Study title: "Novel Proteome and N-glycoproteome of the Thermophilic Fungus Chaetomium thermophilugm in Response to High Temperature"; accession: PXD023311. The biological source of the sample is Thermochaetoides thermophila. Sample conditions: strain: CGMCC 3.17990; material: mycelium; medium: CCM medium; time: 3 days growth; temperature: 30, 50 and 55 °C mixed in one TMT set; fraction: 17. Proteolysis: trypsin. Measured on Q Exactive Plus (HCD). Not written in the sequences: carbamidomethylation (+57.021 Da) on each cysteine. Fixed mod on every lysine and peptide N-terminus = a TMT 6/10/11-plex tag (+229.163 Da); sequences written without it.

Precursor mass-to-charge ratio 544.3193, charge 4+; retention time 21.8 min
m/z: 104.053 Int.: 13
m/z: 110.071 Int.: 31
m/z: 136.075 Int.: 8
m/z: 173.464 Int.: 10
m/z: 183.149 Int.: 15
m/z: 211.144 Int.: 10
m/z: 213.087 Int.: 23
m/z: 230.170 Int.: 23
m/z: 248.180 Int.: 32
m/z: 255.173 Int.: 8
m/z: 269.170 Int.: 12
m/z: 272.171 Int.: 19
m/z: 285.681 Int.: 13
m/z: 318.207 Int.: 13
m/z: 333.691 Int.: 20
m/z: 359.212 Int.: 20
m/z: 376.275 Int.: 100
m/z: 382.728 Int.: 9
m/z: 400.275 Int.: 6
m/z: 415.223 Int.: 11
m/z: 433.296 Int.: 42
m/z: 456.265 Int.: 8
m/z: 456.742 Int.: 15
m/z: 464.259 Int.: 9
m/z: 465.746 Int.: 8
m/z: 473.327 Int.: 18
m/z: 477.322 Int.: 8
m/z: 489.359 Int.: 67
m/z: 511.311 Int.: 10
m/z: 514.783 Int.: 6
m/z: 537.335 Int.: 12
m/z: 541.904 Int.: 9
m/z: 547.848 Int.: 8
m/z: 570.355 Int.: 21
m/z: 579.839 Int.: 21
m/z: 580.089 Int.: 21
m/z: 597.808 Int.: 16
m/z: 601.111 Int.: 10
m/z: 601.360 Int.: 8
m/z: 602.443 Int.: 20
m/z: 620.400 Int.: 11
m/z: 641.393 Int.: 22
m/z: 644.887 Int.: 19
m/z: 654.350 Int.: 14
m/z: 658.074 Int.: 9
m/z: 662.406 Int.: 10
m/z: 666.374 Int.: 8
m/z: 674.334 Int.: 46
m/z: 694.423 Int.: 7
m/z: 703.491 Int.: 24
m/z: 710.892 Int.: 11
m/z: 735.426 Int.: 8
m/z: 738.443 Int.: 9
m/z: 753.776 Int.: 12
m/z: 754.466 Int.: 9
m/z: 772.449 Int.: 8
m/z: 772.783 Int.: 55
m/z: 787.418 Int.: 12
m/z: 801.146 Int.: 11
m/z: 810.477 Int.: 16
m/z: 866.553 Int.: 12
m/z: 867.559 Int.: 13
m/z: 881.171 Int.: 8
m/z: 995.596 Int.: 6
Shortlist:
1. EPW(+31.99)IVGHNILIAHGK: 0.90
Formula: C95[13C]8H162N24[15N]2O25
Monoisotopic mass: 2173.2414 Da
Error: +3.1 ppm
Share of listed intensity explained: 39%
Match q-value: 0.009
Measured neutral mass: 2173.248 Da
Order taken from the database: G6-H7
Marked peaks: 376.275 y1; 433.296 y2; 570.355 y3; 285.681 y3++; 641.393 y4; 867.559 y6; 547.848 y8++; 644.887 y10++; 694.423 y11++; 359.212 b1; 456.265 b2; 674.334 b3; 787.418 b4; 597.808 b8++; 654.350 b9++; 710.892 b10++; 110.071 Imm-H; 230.170 cleaved tag